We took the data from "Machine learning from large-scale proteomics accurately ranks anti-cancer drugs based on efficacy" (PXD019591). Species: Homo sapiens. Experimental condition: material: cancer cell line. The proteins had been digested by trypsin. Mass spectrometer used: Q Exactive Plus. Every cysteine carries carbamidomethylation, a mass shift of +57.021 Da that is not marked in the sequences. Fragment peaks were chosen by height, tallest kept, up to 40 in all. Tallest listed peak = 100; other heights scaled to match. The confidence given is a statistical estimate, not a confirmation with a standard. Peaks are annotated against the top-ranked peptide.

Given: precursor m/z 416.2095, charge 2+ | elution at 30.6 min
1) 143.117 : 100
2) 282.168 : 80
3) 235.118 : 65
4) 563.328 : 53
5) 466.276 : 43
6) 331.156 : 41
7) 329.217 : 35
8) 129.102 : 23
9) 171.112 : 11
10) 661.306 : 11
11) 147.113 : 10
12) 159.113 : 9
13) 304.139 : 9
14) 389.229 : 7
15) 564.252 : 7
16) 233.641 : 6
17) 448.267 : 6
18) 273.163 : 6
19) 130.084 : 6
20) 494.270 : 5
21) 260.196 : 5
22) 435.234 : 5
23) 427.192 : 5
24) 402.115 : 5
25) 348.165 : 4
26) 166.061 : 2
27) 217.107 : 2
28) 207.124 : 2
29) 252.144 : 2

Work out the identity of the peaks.
- y1 +K, 147.113
- y2 +I, 260.196
- y3 +S[Phospho], 427.192
- y4 +H, 564.252
- y5 +P, 661.306
- y5++, 331.156
- b2 +GL, 171.112
- y1-H2O, 129.102
- y1-NH3, 130.084
- y3-H3PO4, 329.217
- y4-H3PO4, 466.276
- y4-H3PO4++, 233.641
- y5-H3PO4, 563.328
- y5-H3PO4++, 282.168
- a2, 143.117
- internal PH-CO, 207.124
- internal PH, 235.118
- internal PHS[Phospho], 402.115

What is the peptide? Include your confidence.
GLPHS[Phospho]IK (99%)

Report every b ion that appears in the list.
b2.

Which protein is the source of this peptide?
RNA-binding protein 39 (RBM39, Q14498), residues 113 to 119.

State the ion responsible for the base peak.
Peak at m/z 143.117, assigned a2: the first 2 residues (GL), charge 1+, minus CO.